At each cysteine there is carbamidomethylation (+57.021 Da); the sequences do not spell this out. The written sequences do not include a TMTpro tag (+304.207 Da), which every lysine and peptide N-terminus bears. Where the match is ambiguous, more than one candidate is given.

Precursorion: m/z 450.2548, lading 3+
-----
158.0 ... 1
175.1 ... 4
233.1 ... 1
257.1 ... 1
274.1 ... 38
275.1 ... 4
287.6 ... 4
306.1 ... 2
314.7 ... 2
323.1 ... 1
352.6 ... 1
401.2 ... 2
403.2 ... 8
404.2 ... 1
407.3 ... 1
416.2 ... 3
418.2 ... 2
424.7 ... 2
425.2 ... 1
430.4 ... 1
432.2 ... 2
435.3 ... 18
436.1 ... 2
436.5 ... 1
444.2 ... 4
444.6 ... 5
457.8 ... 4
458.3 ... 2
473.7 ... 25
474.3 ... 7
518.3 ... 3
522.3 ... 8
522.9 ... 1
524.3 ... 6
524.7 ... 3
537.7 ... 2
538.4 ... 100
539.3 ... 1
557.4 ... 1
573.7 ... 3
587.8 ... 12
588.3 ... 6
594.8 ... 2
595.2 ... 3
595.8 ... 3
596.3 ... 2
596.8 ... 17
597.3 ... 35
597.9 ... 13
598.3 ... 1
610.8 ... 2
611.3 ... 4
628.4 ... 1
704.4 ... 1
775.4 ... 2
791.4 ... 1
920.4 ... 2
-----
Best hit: LRAGEDEVR
Confidence in the match: 99%
Precursor mass error: -0.4 ppm
Bonds covered: 5 of 8
Identified fragments:
* 175.1 = y(1)
* 274.1 = y(2)
* 403.2 = y(3)
* 518.3 = y(4)
* 287.6 = b(2) 2+
* 416.2 = b(5) 2+
* 473.7 = b(6) 2+
* 538.4 = b(7) 2+
* 587.8 = b(8) 2+
* 404.2 = y(3) isotope

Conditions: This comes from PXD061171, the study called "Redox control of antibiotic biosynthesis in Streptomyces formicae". Organism: Streptomyces formicae. Sample conditions: material: whole-cell biomass; medium: SFM agar; time: 5 days growth. Digestion enzyme: trypsin. Instrument: Orbitrap Eclipse (fragmentation by CID). Fragment masses are of low resolution, good to about 0.5 m/z.